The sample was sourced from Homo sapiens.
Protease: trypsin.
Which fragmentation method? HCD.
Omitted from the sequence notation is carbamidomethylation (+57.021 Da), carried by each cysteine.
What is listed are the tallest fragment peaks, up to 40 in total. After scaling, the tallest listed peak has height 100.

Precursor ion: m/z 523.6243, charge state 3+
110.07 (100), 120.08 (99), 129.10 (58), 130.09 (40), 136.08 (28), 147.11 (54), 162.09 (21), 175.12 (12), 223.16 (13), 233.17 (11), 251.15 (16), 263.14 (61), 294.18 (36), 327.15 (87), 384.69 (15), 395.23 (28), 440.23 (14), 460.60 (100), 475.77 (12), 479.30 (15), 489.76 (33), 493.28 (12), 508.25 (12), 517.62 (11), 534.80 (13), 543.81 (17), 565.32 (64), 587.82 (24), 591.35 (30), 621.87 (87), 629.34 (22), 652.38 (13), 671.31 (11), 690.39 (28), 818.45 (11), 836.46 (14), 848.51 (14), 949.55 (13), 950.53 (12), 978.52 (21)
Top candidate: [Acetyl]-FHLGDRPIPVTFK
Estimated confidence: 0.99
Competing matches: none found
PTMs: acetylation on the N-terminus; Error: -0.0 ppm; Explained intensity: 79%; Organism: Homo sapiens; Observed mass: 1567.851 Da
Interpreted peaks: imm H (110.07); imm F (120.08); y1-H2O (129.10); y1-NH3 (130.09); y1 (147.11); a1 (162.09); int. HL-CO (223.16); int. HL (251.15); y2 (294.18); b2 (327.15); b6^2+ (384.69); y3 (395.23); b3 (440.23); y12^3+ (460.60); y8^2+ (479.30); b8^2+ (489.76); p-H2O^3+ (517.62); y10^2+ (565.32); b10^2+ (587.82); y5 (591.35); y11^2+ (621.87); b11-H2O^2+ (629.34); y12^2+ (690.39); b8 (978.52)